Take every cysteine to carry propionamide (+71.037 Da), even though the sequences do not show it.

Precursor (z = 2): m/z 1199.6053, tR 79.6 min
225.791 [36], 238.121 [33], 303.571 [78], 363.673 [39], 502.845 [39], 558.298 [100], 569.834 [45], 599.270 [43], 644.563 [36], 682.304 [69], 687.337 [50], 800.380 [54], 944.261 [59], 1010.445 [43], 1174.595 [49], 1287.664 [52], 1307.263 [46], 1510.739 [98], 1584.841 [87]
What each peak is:
- 558.298: y5+
- 687.337: y6+ +E
- 1174.595: y10+
- 1287.664: y11+ +I
- 1584.841: y14+ +PSL
- 599.270: b6+
- 682.304: b7-H2O+
Match: [Gln->pyro-Glu]-QSLADTTNPSLINIM[Oxidation]IEPQGTR
Confidence: 0.90
Could also be: -
Bonds covered: 6 of 21 | From protein: 2-hydroxyacyl-CoA lyase 1 (HACL1, F1MVP8) | Position in protein: 547-568 | Protein's organism: Bos taurus | Measured neutral mass: 2397.196 Da

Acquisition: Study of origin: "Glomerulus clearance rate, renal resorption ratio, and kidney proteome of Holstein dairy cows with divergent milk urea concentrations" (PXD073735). Derived from Bos taurus. Sample details: strain: German Holstein; material: kidney cortex and medulla; medium: total mixed ration, 15% crude protein. Enzyme used for proteolysis: trypsin. Instrument of acquisition: Q Exactive HF.